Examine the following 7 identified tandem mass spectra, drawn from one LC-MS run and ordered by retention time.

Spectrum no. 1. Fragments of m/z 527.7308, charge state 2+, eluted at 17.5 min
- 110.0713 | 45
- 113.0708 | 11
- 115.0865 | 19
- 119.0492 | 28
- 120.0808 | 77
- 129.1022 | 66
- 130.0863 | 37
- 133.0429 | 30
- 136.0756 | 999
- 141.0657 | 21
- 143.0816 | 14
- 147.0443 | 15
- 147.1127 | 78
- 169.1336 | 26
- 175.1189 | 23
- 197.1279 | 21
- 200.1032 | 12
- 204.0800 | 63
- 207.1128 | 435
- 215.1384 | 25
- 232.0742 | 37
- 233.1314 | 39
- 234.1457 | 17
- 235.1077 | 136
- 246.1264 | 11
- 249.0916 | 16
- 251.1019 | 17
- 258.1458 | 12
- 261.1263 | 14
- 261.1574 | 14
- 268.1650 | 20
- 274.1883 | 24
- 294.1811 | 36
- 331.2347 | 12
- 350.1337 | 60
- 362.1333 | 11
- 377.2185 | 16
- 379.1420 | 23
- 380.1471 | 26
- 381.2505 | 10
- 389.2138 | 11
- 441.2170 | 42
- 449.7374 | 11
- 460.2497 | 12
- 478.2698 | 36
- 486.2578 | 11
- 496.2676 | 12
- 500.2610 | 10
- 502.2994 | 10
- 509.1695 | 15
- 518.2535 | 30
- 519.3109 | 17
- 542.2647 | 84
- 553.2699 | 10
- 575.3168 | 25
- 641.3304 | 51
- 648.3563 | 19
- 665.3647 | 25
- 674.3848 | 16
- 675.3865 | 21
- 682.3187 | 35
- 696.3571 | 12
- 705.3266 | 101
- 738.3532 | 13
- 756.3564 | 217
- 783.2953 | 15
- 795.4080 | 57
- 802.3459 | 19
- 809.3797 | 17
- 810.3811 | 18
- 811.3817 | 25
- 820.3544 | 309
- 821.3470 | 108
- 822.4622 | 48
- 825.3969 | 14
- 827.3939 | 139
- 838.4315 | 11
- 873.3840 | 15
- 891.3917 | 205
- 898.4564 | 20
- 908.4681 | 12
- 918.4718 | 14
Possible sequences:
#1 YADYTM(ox)FK | 0.99
Peak identities: 147.1127 is y_1, 294.1811 is y_2, 441.2170 is y_3, 542.2647 is y_4, 705.3266 is y_5, 820.3544 is y_6, 891.3917 is y_7, 235.1077 is b_2, 350.1337 is b_3, 129.1022 is y_1-H2O, 130.0863 is y_1-NH3, 377.2185 is y_3-CH4SO, 478.2698 is y_4-CH4SO, 641.3304 is y_5-CH4SO, 756.3564 is y_6-CH4SO, 802.3459 is y_6-H2O, 827.3939 is y_7-CH4SO, 873.3840 is y_7-H2O, 207.1128 is a_2, 249.0916 is TM(ox) internal, 362.1333 is DYT-H2O internal, 380.1471 is DYT internal, 120.0808 is imm(F), 136.0756 is imm(Y)

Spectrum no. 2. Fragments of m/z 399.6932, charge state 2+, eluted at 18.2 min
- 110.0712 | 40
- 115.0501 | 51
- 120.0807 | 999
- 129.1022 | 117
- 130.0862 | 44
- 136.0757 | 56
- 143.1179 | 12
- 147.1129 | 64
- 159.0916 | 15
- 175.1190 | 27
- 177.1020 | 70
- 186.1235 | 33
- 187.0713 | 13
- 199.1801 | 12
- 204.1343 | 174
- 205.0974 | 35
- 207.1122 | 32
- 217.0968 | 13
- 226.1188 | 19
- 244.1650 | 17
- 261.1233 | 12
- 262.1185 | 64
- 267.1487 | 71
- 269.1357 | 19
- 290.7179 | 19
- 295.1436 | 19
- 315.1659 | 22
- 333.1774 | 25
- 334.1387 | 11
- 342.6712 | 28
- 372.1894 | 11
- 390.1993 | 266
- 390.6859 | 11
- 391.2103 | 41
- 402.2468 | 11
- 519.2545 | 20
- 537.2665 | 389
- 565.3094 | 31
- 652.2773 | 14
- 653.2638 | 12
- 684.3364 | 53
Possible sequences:
#1 GGFFGEGK | 0.99
Peak identities: 147.1129 is y_1, 204.1343 is y_2, 333.1774 is y_3, 390.1993 is y_4, 537.2665 is y_5, 269.1357 is y_5^2, 684.3364 is y_6, 342.6712 is y_6^2, 115.0501 is b_2, 262.1185 is b_3, 652.2773 is b_7, 129.1022 is y_1-H2O, 130.0862 is y_1-NH3, 186.1235 is y_2-H2O, 315.1659 is y_3-H2O, 372.1894 is y_4-H2O, 519.2545 is y_5-H2O, 390.6859 is parent-H2O^2, 177.1020 is GF-CO internal, 187.0713 is GE internal, 205.0974 is GF internal, 267.1487 is FF-CO internal, 295.1436 is FF internal, 334.1387 is FGE internal, 120.0807 is imm(F)

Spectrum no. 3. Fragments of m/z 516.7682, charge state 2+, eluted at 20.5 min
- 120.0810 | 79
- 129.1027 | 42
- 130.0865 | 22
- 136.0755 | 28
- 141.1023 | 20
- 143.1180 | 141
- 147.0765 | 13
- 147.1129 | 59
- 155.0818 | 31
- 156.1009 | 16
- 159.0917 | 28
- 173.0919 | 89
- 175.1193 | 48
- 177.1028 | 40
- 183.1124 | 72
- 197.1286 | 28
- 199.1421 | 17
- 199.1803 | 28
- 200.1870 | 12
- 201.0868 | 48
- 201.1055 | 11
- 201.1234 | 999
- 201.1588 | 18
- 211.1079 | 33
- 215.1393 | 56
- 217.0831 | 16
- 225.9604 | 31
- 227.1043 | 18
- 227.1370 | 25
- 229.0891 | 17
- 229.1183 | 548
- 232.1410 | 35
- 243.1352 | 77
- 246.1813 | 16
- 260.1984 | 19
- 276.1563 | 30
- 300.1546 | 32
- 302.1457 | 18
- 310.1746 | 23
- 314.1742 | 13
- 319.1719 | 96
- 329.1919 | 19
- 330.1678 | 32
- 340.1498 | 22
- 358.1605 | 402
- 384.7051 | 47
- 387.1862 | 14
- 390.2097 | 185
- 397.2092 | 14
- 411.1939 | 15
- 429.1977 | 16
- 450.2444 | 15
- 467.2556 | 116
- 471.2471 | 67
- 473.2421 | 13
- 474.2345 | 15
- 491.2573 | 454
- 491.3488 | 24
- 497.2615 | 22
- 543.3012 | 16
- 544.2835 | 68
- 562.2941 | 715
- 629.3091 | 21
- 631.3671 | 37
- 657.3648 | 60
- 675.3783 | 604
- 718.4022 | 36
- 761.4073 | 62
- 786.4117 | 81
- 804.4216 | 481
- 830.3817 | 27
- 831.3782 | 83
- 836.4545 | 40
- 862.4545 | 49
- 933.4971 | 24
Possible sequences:
#1 DLELATASGR | 0.99
Peak identities: 175.1193 is y_1, 232.1410 is y_2, 319.1719 is y_3, 390.2097 is y_4, 491.2573 is y_5, 562.2941 is y_6, 675.3783 is y_7, 804.4216 is y_8, 229.1183 is b_2, 358.1605 is b_3, 471.2471 is b_4, 302.1457 is y_3-NH3, 473.2421 is y_5-H2O, 474.2345 is y_5-NH3, 544.2835 is y_6-H2O, 657.3648 is y_7-H2O, 786.4117 is y_8-H2O, 211.1079 is b_2-H2O, 340.1498 is b_3-H2O, 201.1234 is a_2, 330.1678 is a_3, 155.0818 is AT-H2O internal, 173.0919 is AT internal, 215.1393 is LE-CO internal, 243.1352 is LE internal

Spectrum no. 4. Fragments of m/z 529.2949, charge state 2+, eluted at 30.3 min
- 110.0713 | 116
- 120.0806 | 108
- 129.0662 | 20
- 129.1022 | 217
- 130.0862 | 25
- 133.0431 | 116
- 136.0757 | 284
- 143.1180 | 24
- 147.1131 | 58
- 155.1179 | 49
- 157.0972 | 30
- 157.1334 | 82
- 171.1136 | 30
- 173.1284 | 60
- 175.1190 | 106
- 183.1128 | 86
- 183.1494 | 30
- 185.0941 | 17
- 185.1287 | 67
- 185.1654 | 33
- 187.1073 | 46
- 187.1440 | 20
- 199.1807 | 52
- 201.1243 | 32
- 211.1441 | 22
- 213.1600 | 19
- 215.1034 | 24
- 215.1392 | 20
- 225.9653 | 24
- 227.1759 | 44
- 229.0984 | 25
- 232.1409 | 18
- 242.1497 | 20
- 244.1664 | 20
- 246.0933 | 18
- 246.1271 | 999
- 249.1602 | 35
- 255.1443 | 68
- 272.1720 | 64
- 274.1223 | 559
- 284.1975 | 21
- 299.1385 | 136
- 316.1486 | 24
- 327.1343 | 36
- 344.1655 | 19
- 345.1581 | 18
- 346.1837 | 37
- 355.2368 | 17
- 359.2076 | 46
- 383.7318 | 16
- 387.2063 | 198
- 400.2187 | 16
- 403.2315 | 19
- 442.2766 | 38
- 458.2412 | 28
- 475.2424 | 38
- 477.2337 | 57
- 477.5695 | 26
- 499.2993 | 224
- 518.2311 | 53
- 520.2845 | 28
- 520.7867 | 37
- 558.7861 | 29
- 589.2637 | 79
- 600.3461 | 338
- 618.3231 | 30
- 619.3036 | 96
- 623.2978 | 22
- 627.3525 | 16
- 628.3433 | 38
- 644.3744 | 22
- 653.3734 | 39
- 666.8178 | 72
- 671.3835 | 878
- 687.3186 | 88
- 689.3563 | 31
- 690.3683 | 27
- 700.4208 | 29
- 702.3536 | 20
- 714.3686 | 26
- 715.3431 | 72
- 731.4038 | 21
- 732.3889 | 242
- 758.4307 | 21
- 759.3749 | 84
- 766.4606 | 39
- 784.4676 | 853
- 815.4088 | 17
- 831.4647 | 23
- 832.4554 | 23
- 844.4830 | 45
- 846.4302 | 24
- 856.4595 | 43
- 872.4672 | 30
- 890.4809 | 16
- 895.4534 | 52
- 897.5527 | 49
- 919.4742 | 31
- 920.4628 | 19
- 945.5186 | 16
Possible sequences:
#1 C(cam)LIATGGIPR | 0.99
Peak identities: 175.1190 is y_1, 272.1720 is y_2, 442.2766 is y_4, 499.2993 is y_5, 600.3461 is y_6, 671.3835 is y_7, 784.4676 is y_8, 897.5527 is y_9, 274.1223 is b_2, 387.2063 is b_3, 458.2412 is b_4, 255.1443 is y_2-NH3, 653.3734 is y_7-H2O, 766.4606 is y_8-H2O, 383.7318 is y_8-H2O^2, 133.0431 is a_1, 246.1271 is a_2, 359.2076 is a_3, 520.2845 is parent-H2O^2, 520.7867 is parent-NH3^2, 143.1180 is GI-CO internal, 157.1334 is IA-CO internal, 171.1136 is GI internal, 183.1494 is IP-CO internal, 185.1287 is IA internal, 199.1807 is LI-CO internal, 211.1441 is IP internal, 227.1759 is LI internal
Likely co-fragmented peptide: YYLTDLDR [z=2] - 327.1343 is b_2, 403.2315 is y_3, 619.3036 is y_5, 732.3889 is y_6, 895.4534 is y_7

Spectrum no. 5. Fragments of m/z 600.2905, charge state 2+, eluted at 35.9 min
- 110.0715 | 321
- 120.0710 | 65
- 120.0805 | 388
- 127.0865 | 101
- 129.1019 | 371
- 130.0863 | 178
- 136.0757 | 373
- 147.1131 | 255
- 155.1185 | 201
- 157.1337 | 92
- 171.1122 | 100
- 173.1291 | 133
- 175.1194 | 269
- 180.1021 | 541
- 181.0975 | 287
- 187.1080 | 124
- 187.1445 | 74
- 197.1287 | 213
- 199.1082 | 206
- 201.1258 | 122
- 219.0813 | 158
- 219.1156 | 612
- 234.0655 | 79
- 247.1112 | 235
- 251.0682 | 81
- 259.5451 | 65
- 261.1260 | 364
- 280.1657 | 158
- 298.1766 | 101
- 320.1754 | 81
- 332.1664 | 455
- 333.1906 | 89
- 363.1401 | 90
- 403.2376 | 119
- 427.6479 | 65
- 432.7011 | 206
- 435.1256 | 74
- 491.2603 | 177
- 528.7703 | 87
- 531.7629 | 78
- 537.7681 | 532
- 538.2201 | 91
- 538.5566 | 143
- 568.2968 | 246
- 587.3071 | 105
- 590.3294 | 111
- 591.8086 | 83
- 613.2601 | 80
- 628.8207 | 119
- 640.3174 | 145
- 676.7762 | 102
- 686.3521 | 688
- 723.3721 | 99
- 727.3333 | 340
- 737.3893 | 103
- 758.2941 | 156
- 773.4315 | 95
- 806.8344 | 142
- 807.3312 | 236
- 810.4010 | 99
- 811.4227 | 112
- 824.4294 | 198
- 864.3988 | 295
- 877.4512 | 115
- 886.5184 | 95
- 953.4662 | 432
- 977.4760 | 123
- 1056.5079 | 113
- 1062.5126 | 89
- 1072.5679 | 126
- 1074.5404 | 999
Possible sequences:
#1 M(ox)VESFVGTWK | 0.99
Peak identities: 147.1131 is y_1, 333.1906 is y_2, 491.2603 is y_4, 590.3294 is y_5, 737.3893 is y_6, 824.4294 is y_7, 953.4662 is y_8, 247.1112 is b_2, 129.1019 is y_1-H2O, 130.0863 is y_1-NH3, 219.1156 is a_2, 120.0805 is imm(F)

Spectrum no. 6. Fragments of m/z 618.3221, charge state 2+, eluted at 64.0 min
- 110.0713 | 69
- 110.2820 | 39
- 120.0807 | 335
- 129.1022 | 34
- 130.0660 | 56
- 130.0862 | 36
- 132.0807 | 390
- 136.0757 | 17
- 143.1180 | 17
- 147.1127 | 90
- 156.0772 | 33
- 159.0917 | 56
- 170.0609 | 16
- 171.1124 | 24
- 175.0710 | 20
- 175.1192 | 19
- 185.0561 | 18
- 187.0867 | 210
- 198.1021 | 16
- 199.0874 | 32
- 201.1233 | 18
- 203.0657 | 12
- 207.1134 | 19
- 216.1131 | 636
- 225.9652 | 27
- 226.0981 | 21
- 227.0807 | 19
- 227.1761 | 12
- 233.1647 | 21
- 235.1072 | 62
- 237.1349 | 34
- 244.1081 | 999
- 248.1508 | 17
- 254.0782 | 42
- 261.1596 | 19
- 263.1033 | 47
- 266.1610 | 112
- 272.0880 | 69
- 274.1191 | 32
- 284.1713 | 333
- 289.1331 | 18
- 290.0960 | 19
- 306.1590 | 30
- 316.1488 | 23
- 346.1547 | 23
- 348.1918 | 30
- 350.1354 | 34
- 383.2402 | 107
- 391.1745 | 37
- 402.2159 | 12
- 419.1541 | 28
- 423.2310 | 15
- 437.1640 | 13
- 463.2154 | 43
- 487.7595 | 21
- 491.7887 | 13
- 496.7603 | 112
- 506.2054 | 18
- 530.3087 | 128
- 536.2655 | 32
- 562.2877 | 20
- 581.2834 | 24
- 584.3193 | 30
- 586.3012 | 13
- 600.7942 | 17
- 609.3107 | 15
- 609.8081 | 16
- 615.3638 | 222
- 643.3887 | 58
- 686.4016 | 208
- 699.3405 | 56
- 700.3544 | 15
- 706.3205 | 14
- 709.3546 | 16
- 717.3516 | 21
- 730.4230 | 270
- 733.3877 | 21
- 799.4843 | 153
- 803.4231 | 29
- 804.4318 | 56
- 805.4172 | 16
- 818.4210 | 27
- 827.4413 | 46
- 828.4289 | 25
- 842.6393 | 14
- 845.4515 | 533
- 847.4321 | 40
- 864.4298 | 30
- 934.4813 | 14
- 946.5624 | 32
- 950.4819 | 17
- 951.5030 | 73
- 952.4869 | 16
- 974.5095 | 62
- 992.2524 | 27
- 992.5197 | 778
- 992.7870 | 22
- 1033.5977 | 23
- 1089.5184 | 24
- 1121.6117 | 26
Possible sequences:
#1 DSSFLAPVLMR | 0.90
Peak identities: 175.1192 is y_1, 306.1590 is y_2, 615.3638 is y_5, 686.4016 is y_6, 799.4843 is y_7, 946.5624 is y_8, 1033.5977 is y_9, 203.0657 is b_2, 290.0960 is b_3, 437.1640 is b_4, 289.1331 is y_2-NH3, 402.2159 is y_3-NH3, 185.0561 is b_2-H2O, 272.0880 is b_3-H2O, 419.1541 is b_4-H2O, 175.0710 is a_2, 609.8081 is parent-NH3^2, 120.0807 is imm(F)
Likely co-fragmented peptide: GWFDSLFVHK [z=2] - 147.1127 is y_1, 244.1081 is b_2, 284.1713 is y_2, 383.2402 is y_3, 391.1745 is b_3, 506.2054 is b_4, 530.3087 is y_4, 643.3887 is y_5, 706.3205 is b_6, 730.4230 is y_6, 845.4515 is y_7, 992.5197 is y_8, 1089.5184 is b_9

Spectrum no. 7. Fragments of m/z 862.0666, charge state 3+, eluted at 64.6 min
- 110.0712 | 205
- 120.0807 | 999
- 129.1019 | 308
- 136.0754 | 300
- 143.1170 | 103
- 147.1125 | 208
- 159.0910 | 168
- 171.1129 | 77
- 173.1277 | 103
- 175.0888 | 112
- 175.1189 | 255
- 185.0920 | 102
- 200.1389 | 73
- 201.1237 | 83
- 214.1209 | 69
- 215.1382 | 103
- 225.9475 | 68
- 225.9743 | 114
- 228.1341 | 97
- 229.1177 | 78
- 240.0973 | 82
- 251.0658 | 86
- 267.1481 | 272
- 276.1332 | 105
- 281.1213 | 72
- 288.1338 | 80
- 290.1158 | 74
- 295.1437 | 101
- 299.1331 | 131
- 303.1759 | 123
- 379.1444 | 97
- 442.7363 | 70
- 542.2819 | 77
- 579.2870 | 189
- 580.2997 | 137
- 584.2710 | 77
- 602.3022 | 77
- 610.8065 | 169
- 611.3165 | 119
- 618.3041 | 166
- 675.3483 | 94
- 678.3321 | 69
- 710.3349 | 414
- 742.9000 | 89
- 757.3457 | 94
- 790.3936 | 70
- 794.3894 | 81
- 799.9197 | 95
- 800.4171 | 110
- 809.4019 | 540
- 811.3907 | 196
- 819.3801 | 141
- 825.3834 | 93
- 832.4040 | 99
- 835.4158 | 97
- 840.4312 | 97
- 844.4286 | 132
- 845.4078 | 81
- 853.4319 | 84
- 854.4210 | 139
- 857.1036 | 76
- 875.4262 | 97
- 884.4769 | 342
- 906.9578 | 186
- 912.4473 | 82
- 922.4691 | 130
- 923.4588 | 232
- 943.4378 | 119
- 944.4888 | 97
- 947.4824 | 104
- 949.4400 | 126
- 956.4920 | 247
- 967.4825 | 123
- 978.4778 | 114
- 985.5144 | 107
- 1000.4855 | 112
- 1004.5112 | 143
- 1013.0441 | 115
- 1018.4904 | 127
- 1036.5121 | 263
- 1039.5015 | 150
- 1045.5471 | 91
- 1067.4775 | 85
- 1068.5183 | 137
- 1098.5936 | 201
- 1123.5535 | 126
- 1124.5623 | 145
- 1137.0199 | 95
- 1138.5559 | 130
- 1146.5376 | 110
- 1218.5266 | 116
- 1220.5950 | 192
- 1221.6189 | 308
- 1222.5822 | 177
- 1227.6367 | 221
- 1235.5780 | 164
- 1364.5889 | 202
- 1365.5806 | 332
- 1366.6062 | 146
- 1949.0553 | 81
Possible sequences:
#1 FFQENDHFGLEPSNIVMFEQR | 0.99
Peak identities: 175.1189 is y_1, 303.1759 is y_2, 579.2870 is y_4, 710.3349 is y_5, 809.4019 is y_6, 922.4691 is y_7, 1036.5121 is y_8, 1123.5535 is y_9, 1220.5950 is y_10, 610.8065 is y_10^2, 295.1437 is b_2, 1364.5889 is b_11, 602.3022 is y_10-NH3^2, 1137.0199 is y_19-NH3^2, 1218.5266 is b_10-NH3, 267.1481 is a_2, 281.1213 is PSN-H2O internal, 299.1331 is PSN internal, 110.0712 is imm(H), 120.0807 is imm(F), 1124.5623 is y_9 iso1, 1365.5806 is b_11 iso1

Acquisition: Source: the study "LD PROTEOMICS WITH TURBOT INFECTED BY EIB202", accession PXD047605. Sample origin: Scophthalmus maximus. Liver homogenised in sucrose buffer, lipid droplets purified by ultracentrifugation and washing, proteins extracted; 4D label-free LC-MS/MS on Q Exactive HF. Experimental condition: material: liver lipid droplets; time: 48 hours post-injection; treatment: PBS injection (control). Peptides were generated by digestion with trypsin. The instrument in this experiment was Q Exactive HF; ions were fragmented by HCD.